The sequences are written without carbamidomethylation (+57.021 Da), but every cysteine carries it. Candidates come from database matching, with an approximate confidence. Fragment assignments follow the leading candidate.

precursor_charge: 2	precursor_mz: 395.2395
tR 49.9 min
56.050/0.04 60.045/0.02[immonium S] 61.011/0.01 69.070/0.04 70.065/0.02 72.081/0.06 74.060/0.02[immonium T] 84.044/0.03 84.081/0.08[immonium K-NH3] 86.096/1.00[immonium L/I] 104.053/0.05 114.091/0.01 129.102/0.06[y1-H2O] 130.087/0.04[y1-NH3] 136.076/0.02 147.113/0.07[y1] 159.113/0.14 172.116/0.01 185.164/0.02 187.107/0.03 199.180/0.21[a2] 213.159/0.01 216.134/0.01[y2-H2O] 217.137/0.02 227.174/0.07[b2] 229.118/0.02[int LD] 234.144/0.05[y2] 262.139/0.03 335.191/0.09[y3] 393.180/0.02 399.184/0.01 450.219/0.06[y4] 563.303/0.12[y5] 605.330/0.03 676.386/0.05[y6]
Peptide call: ILLDTSK
Reliability: 0.99
Elemental formula: C35H64N8O12 | Calculated monoisotopic mass: 788.4644 Da | Precursor error: +0.1 ppm | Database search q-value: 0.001

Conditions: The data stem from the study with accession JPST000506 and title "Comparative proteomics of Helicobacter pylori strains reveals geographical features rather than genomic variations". The digest was prepared with trypsin.